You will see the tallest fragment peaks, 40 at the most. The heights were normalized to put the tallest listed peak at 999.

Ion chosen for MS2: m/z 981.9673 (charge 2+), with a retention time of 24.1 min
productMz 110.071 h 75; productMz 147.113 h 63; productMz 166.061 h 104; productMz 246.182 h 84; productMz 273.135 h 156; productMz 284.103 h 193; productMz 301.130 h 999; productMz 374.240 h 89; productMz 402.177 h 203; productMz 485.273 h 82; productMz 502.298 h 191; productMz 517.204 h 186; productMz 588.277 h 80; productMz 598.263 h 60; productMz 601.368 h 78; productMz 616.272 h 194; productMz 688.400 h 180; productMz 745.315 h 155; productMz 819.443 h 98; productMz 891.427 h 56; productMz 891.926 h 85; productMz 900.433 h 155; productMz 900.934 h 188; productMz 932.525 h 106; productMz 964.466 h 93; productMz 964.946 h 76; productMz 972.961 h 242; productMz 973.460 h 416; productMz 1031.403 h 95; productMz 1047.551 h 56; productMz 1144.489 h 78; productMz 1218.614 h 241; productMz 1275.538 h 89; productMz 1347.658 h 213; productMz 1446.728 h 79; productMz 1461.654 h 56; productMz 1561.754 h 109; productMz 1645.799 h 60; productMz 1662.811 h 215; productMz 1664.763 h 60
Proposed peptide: YHTDVEGNDLMSVQQVK, confident
Modified residues: none
Calculated mass: 1961.9153 Da
Share of listed intensity explained: 89%
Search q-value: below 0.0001
Protein match: Biotin synthase (bioB, F0REQ6)
Species: Cellulophaga lytica
Order taken from the database: G7-N8
Fragment ions: imm. H 110.071 | y1 147.113 | y2 246.182 | a2 273.135 | b2 301.130 | y3 374.240 | b3 402.177 | y4-NH3 485.273 | y4 502.298 | b4 517.204 | a5 588.277 | b5-H2O 598.263 | y5 601.368 | b5 616.272 | y6 688.400 | b6 745.315 | y7 819.443 | y16-H2O^2 891.427 | y16-NH3^2 891.926 | y16^2 900.433 | y16^2 isotope 900.934 | y8 932.525 | precursor-H2O^2 972.961 | precursor-NH3^2 973.460 | b9 1031.403 | y9 1047.551 | b10 1144.489 | y11 1218.614 | b11 1275.538 | y12 1347.658 | y13 1446.728 | y14 1561.754 | y15 1662.811

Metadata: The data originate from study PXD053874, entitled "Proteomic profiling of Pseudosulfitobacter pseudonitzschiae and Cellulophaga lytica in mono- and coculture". Species listed for the study: Cellulophaga lytica and Pseudosulfitobacter pseudonitzschiae. Recorded for this sample: material: cells from agar colonies; medium: RMAR agar (1.2% agar). Proteins were proteolysed with trypsin. Spectra from Orbitrap Exploris 480, fragmentation method HCD.